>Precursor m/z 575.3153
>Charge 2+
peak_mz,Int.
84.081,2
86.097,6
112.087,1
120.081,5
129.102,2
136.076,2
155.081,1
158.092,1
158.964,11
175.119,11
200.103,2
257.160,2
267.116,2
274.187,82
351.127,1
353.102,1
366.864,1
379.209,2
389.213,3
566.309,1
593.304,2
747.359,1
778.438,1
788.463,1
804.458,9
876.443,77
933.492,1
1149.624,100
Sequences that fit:
* AQEVVLVDVR and a sodium ion in place of a proton (+21.982 Da), position not fixed by the fragments, good
Protein match: Sulfurtransferase (NVIE_000340, A0A060HM05)
Location: 185-194
Taxon: Nitrososphaera viennensis
Peak annotations: 175.12 = y1 +R; 274.19 = y2 +V; 389.21 = y3 +D; 200.10 = b2 +AQ; 351.13 = b3 +E[+21.9819]; 876.44 = b8; 158.09 = y1-NH3; 257.16 = y2-NH3; 566.31 = precursor-H2O 2+; 1149.62 = precursor; 86.10 = imm L/I; 112.09 = imm R-NH3

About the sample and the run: Derived from Nitrososphaera viennensis EN76. The study characterises the membrane protein complexes of the ammonia-oxidizing archaeon Nitrososphaera viennensis to determine the subunit composition of the ammonia monooxygenase (AMO) complex. Membrane proteins from bioreactor-grown cells were separated by blue native PAGE, and gel bands were analysed by proteomics. The main AMO band was further resolved by SDS-Tricine-PAGE, and an AmoC band was digested with trypsin, chymotrypsin or GluC to distinguish AmoC homologs. Experimental condition: strain: EN76; material: membrane fraction; medium: freshwater medium with ammonium chloride and pyruvate; setting: continuous bioreactor culture; extract: n-dodecyl-beta-D-maltoside solubilised membrane proteins, gel bands. Peptides were generated by digestion with trypsin. Instrument used: Q Exactive HF. Note that fragments of known charge are reported as if singly charged.